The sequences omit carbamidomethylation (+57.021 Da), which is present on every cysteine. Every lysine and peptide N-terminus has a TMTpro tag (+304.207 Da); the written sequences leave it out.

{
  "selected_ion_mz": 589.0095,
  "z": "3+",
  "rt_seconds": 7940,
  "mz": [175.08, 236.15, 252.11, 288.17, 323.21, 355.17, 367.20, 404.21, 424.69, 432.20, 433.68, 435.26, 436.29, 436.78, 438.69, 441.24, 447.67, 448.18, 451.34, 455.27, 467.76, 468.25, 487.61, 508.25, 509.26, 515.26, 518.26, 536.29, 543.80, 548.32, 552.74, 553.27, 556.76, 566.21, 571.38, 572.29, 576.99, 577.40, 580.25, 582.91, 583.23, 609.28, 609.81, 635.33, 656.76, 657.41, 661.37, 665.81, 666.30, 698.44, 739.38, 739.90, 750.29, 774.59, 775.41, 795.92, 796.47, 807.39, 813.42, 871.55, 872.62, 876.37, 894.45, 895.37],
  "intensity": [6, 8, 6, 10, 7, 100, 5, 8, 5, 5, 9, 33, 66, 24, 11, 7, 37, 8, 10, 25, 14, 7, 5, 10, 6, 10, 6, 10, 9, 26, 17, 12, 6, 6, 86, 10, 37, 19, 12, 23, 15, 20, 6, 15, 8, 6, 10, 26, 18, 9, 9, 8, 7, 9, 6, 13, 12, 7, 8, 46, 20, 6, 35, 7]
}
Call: GSSVDGSPLLLFLR (99%)
Elemental formula: C74[13C]7H134N18[15N]2O23
Calculated mass: 1764.0106 Da
Bonds covered: 11 of 13
Protein: Nucleolar protein 9 (NOP9, Q86U38)
Residues: 311-324
Residues the ladder does not order: G1-S3
Assigned peaks: 175.08 y1 | 288.17 y2 | 435.26 y3 | 436.29 y7^2 | 438.69 b7-H2O^2 | 447.67 b7^2 | 508.25 a3 or y9^2 | 518.26 b3-H2O | 536.29 b3 | 543.80 b9-H2O^2 | 548.32 y4 | 552.74 b9^2 | 556.76 y10-H2O^2 | 583.23 precursor-H2O^3 | 609.28 b10^2 | 635.33 b4 | 661.37 y5 | 665.81 b11^2 | 739.38 b12^2 | 750.29 b5 | 774.59 y6 | 795.92 b13^2 | 807.39 b6 | 871.55 y7 | 872.62 y7 M+1 | 876.37 b7-H2O | 894.45 b7 | 895.37 b7 M+1

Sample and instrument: Sample organism: Homo sapiens. The protein sample was treated with trypsin for digestion. The fragmentation method was CID. MS2 resolution: low (0.5 m/z tolerance).